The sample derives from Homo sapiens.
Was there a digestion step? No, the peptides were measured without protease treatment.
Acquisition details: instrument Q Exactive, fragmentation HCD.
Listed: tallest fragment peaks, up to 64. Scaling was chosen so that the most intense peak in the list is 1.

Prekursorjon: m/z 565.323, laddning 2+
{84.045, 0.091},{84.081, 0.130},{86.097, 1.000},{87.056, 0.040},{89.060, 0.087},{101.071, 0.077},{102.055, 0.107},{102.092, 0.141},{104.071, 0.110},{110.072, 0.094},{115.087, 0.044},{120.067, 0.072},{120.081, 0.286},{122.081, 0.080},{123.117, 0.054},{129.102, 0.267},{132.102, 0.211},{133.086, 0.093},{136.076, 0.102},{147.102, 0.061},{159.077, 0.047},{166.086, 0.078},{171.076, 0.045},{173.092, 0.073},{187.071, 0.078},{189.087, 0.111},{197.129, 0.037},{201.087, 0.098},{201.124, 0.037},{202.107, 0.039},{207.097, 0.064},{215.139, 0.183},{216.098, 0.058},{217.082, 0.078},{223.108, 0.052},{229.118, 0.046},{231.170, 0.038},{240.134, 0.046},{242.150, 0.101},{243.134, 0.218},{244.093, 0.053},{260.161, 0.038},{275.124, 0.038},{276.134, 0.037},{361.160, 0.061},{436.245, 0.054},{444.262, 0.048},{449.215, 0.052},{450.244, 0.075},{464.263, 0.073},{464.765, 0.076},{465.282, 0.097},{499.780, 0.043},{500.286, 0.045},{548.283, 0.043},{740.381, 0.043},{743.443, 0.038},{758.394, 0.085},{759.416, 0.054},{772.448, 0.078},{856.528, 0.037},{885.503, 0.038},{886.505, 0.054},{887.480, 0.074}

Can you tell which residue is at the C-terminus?
L/I, that is, leucine or isoleucine.

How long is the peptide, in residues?
It contains 9 residues.

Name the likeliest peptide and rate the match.
IEKFFPHVL
Probability: 0.98

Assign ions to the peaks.
132.102	y1
231.170	y2
465.282	y4
759.416	y6
444.262	y7^2
243.134	b2
450.244	b7^2
499.780	b8^2
500.286	b4-H2O
215.139	a2
84.045	imm(E-H2O)
84.081	imm(K-NH3)
86.097	imm(L/I)
102.055	imm(E)
110.072	imm(H)
120.081	imm(F)

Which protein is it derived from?
DNA replication complex GINS protein SLD5 (GINS4, Q9BRT9), residues 100 to 108.

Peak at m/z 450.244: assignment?
The ion b7^2 gives the peak at m/z 450.244; it corresponds to the first 7 residues (IEKFFPH), charge 2+.

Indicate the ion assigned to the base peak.
Ion: imm(L/I). m/z: 86.097. Corresponds to the immonium ion of leucine or isoleucine.